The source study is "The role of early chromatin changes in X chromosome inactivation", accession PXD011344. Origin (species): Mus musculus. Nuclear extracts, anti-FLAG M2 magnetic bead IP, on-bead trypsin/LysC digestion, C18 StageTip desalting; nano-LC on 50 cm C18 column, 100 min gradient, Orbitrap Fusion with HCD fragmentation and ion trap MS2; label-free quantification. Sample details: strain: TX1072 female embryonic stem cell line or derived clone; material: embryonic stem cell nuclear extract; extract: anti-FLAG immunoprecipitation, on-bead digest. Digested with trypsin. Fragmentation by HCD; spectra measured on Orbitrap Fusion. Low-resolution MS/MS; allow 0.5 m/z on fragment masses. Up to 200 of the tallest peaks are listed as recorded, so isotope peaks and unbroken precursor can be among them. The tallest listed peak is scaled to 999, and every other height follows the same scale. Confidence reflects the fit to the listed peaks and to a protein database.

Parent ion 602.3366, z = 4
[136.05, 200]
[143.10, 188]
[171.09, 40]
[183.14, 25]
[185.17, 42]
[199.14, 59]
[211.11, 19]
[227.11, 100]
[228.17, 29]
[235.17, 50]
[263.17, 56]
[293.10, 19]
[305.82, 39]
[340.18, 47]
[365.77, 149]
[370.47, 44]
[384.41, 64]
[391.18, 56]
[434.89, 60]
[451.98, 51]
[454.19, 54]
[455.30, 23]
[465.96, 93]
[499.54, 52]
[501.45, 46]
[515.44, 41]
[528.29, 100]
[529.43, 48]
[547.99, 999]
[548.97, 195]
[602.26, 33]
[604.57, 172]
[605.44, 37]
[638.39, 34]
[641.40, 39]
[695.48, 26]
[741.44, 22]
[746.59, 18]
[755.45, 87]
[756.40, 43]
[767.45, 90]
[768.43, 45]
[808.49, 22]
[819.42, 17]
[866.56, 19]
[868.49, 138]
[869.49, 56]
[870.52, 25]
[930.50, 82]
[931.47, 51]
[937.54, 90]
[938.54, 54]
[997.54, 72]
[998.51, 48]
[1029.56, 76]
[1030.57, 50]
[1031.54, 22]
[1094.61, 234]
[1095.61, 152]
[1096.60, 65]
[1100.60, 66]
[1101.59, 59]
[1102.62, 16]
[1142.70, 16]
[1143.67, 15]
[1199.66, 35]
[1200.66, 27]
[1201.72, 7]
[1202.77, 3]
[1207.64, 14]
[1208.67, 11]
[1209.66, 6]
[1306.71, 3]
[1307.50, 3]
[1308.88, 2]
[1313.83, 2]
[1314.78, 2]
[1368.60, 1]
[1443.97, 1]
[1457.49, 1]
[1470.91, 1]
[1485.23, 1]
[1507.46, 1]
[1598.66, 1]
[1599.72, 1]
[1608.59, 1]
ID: GLPLKDALEYVIPELNIHCLR, high, 99%
Modified residues: none | Elemental formula: C110H180N28O30S | Monoisotopic mass: 2405.3141 Da | Matched intensity: 59% | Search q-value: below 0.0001 | From protein: Signal-induced proliferation-associated 1-like protein 3 (Sipa1l3, G3X9J0) | Neutral mass: 2405.317 Da | Stretches of unproven order: G1-L2, P3-A7, C19-R21
Fragment matches: 136.05 [imm(Y)], 143.10 [a2], 171.09 [b2], 391.18 [y3], 434.89 [y7++], 528.29 [y4], 529.43 [y4 iso1], 547.99 [y9++], 604.57 [y10++], 641.40 [y5], 695.48 [b7], 755.45 [y6], 756.40 [y6 iso1], 808.49 [b8], 868.49 [y7], 869.49 [y7 iso1], 937.54 [b9], 938.54 [b9 iso1], 997.54 [y8], 998.51 [y8 iso1], 1094.61 [y9], 1095.61 [y9 iso1], 1100.60 [b10], 1199.66 [b11], 1200.66 [b11 iso1], 1207.64 [y10], 1208.67 [y10 iso1], 1306.71 [y11]